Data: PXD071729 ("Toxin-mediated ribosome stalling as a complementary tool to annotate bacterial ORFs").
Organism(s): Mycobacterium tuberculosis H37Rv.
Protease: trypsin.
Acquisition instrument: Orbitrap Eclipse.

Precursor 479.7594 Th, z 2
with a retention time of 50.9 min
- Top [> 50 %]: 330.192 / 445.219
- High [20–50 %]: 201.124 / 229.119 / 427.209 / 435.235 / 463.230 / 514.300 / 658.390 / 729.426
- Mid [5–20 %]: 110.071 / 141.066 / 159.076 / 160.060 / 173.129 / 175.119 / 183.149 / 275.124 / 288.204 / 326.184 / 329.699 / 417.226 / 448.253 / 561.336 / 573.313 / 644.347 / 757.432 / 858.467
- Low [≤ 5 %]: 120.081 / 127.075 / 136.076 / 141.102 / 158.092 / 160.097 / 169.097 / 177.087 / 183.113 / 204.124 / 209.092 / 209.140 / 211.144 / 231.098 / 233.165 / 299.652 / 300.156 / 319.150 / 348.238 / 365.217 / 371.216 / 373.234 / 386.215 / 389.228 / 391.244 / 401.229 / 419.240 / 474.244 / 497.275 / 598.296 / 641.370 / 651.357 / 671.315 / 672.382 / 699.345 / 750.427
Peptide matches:
1) [Gln->pyro-Glu]-QPVHPELR | 99%
Monoisotopic mass: 957.5032 Da; Mass error: +1.1 ppm; Bonds covered: 5 of 7; From protein: Esterase LipI (lipI, P71668); Residues: 48-55; Stretches of unproven order: Q1-P2, P5-E6
Fragment ions: 445.219 (b4), 514.300 (y4), 463.230 (VHPE internal), 427.209 (b4-H2O), 417.226 (a4), 110.071 (H immonium), 288.204 (y2), 175.119 (y1), 326.184 (y5++), 651.357 (y5), 671.315 (b6), 209.092 (b2), 750.427 (y6), 158.092 (y1-NH3), 497.275 (y4-NH3)
Another precursor seems to contribute: VEAPLSSVR [z=2] - 229.119 (b2), 300.156 (b3), 448.253 (y4), 561.336 (y5), 658.390 (y6), 729.426 (y7), 858.467 (y8)